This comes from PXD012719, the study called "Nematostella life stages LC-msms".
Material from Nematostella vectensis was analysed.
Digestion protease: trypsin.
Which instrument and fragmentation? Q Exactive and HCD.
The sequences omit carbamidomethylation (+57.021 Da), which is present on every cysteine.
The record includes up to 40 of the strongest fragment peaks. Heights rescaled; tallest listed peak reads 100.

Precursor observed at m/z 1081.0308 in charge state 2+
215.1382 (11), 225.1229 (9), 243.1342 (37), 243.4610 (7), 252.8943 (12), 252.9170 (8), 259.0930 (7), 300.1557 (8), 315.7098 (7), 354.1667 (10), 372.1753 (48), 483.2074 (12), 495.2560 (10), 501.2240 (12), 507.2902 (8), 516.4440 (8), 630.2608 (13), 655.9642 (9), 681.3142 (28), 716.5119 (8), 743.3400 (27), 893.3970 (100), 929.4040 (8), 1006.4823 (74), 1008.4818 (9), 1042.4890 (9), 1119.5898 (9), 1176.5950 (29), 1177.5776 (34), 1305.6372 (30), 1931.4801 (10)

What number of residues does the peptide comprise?
19 residues.

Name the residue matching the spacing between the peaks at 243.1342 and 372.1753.
The gap amounts to 129.0411; the matching residue is glutamate (E) at residue mass 129.0426.

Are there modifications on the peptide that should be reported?
Negative.

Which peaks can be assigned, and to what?
495.26 -> y4; 681.31 -> y6 +GE; 893.40 -> y8 +PD; 1006.48 -> y9 +L; 1176.60 -> y11 +GI; 1305.64 -> y12 +E; 243.13 -> b2 +IE; 372.18 -> b3 +E; 743.34 -> b6 +LEE; 1042.49 -> b9 +LEG; 225.12 -> b2-H2O; 354.17 -> b3-H2O; 215.14 -> a2; 259.09 -> int(EE); 300.16 -> int(LEG)

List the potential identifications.
IEELEELEGILPDGENSFK - firm

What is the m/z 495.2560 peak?
m/z 495.2560 represents y4, namely the last 4 residues (NSFK), charge 1+.

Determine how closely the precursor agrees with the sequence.
-0.2 ppm, based on a calculated m/z of 1081.0310.

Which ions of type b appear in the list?
b2, b3, b6 and b9.